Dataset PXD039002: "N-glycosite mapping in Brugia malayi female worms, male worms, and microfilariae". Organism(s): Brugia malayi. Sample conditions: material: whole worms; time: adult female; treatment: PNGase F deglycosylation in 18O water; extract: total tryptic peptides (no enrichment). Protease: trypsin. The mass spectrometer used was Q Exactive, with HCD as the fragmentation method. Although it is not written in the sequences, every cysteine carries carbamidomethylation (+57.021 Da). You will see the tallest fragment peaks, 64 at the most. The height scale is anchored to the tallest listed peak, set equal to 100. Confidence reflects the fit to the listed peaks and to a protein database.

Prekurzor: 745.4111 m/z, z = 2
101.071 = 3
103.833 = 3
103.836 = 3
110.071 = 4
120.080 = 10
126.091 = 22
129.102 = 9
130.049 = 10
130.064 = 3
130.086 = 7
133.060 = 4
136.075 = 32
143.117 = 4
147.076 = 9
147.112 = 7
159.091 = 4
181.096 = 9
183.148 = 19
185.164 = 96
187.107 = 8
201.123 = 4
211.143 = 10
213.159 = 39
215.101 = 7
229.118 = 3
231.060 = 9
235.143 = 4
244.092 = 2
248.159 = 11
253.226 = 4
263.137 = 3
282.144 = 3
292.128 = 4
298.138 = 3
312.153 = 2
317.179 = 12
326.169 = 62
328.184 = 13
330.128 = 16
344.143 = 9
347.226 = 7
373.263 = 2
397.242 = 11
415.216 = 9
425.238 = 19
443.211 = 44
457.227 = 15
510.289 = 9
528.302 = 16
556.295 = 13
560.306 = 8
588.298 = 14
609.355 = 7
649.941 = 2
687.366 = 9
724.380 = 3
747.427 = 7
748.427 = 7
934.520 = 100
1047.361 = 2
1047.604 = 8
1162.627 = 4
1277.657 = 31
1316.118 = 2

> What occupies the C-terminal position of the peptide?
K, lysine.

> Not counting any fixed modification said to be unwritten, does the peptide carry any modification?
No modifications to list.

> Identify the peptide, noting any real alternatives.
{"IVDDIPLDVYVTK": 0.99}

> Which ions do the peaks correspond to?
y1 = 147.11 | y2 = 248.16 | y3 = 347.23 | y4 = 510.29 | y5 = 609.36 | y6 = 724.38 | y8 = 934.52 | y9 = 1047.60 | y10 = 1162.63 | y11 = 1277.66 | b2 = 213.16 | b3 = 328.18 | b4 = 443.21 | b5 = 556.30 | y1-H2O = 129.10 | y1-NH3 = 130.09 | b7-H2O = 748.43 | a2 = 185.16 | a4 = 415.22 | a5 = 528.30 | internal-IP-CO = 183.15 | internal-VD-CO = 187.11 | internal-VT = 201.12 | internal-IP = 211.14 | internal-VD = 215.10 | internal-DI = 229.12 | internal-DD = 231.06 | internal-VY-CO = 235.14 | internal-VY = 263.14 | internal-DIP = 326.17 | internal-VDD = 330.13 | internal-DDI = 344.14 | internal-PLDV = 425.24 | internal-PLDVY = 588.30 | internal-PLDVYV = 687.37 | imm. Y = 136.08